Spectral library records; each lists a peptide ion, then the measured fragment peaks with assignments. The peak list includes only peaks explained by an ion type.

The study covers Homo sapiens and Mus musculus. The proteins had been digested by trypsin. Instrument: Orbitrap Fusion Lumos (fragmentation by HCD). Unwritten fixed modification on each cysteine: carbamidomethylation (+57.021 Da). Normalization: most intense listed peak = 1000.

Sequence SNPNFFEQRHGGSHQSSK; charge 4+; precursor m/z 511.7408
873.408	525 (y15^2+)
864.897	133 (y15-NH3^2+)
816.386	545 (y14^2+)
807.878	80 (y14-NH3^2+)
787.369	100 (y8)
742.853	463 (y13^2+)
669.319	235 (y12^2+)
614.959	1000 (y16^3+)
604.798	159 (y11^2+)
582.608	179 (y15^3+)
544.594	197 (y14^3+)
495.571	144 (y13^3+)
461.722	279 (y16^4+ isotope)
461.472	416 (y16^4+)
359.172	101 (internal-PNF)
321.177	101 (y3)
212.103	336 (internal-NP)
202.082	452 (b2)
185.056	192 (b2-NH3)
184.108	78 (internal-NP-CO)
174.087	80 (a2)
147.113	87 (y1)
Assignment confidence: almost certain

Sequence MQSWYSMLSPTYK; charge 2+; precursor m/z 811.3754
1362.637	571 (y11)
1275.606	220 (y10)
1090.530	831 (y9 isotope)
1089.526	723 (y9)
926.464	771 (y8)
839.433	227 (y7)
708.392	264 (y6)
595.309	666 (y5)
515.207	153 (b4-H2O)
508.277	978 (y4)
490.267	103 (y4-H2O)
347.138	519 (b3)
329.128	254 (b3-H2O)
310.176	157 (y2)
274.119	192 (internal-SW)
260.106	1000 (b2)
243.080	315 (b2-NH3)
159.092	195 (immonium W)
147.113	111 (y1)
Assignment confidence: almost certain

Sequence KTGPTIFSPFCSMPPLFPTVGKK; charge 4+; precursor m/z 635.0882
1083.654	776 (y10)
1076.576	138 (b10)
986.602	300 (y9)
896.959	79 (y16^2+)
853.443	177 (y15^2+)
832.456	422 (b8)
814.445	211 (b8-H2O)
776.466	224 (y7)
745.424	248 (b7)
731.384	218 (y13^2+)
629.398	598 (y6)
623.231	158 (internal-PFCSM)
598.356	398 (b6)
569.298	99 (y15^3+)
542.332	1000 (y10^2+)
532.345	63 (y5)
494.307	65 (y9^2+ isotope)
493.806	64 (y9^2+)
492.191	66 (internal-SPFC)
485.272	102 (b5)
467.261	70 (b5-H2O)
455.265	62 (internal-PPLF)
407.727	67 (b8-H2O^2+)
405.159	74 (internal-PFC)
388.737	90 (y7^2+)
379.111	63 (internal-CSM)
361.100	104 (internal-CSM-H2O)
332.229	66 (y3)
315.203	243 (y6^2+)
308.197	64 (internal-PPL)
Assignment confidence: almost certain

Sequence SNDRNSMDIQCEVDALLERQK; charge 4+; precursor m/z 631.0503
1072.616	126 (y9 isotope)
1071.615	115 (y9)
1033.433	119 (b9)
973.549	207 (y8 isotope)
972.546	172 (y8)
920.352	1000 (b8)
903.330	102 (b8-NH3)
859.434	316 (y14^2+ isotope)
858.932	160 (y14^2+)
857.519	201 (y7)
805.326	124 (b7)
786.482	93 (y6)
744.878	196 (y12^2+)
736.867	531 (y12-NH3^2+ isotope)
736.369	406 (y12-NH3^2+)
735.872	115 (y12-H2O^2+)
681.350	723 (y11^2+ isotope)
680.849	525 (y11^2+)
674.286	301 (b6)
673.399	226 (y5)
600.833	110 (y10^2+)
560.315	152 (y4)
536.814	120 (y9^2+ isotope)
536.312	104 (y9^2+)
460.681	179 (b8^2+)
431.273	107 (y3)
Assignment confidence: almost certain

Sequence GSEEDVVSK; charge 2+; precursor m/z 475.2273
805.393	688 (y7)
787.384	231 (y7-H2O)
676.351	1000 (y6)
658.341	112 (y6-H2O)
547.309	569 (y5)
473.188	98 (internal-EEDV)
466.223	133 (p-H2O^2+)
432.282	460 (y4)
344.146	96 (internal-EDV)
333.214	495 (y3)
256.093	241 (b3-H2O)
234.145	774 (y2)
217.082	115 (internal-SE)
199.071	68 (internal-SE-H2O)
189.087	151 (internal-SE-CO)
147.113	255 (y1)
145.061	245 (b2)
Assignment confidence: almost certain